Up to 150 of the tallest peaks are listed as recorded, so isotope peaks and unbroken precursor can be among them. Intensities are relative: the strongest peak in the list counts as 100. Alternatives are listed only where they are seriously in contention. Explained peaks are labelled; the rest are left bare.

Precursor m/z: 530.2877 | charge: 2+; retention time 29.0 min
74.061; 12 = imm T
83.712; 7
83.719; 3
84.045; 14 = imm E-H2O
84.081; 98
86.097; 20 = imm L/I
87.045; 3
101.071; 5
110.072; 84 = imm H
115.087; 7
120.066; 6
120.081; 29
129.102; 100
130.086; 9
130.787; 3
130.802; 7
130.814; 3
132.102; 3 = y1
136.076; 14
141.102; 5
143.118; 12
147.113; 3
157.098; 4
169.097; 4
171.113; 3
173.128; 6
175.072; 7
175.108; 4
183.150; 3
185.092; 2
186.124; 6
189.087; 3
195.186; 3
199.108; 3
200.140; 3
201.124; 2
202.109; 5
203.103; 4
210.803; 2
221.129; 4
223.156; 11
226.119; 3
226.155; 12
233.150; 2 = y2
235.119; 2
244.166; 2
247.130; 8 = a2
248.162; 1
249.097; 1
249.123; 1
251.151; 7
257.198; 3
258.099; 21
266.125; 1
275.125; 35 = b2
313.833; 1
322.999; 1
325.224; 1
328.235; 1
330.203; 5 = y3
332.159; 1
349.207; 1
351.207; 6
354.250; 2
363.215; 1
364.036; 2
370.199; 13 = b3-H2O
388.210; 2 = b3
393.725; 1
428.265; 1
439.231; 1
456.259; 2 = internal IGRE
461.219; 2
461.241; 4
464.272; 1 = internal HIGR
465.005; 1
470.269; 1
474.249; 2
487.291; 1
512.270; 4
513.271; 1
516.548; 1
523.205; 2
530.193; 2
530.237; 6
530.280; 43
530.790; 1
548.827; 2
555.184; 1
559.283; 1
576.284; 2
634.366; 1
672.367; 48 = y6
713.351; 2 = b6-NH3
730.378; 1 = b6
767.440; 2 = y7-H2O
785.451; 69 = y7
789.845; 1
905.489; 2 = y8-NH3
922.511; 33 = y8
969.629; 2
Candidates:
1. HHIGREPTL	confident
Mods: none
Calculated mass: 1058.5621 Da
Explained intensity: 39%
Cleavages seen: 6 of 8
Precursor neutral mass: 1058.561 Da
Order not fixed by the main ion series: G4-E6

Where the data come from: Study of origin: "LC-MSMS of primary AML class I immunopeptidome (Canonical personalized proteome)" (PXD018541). Origin (species): Homo sapiens. Note that the peptides were measured with no protease digestion. The data come from Q Exactive HF.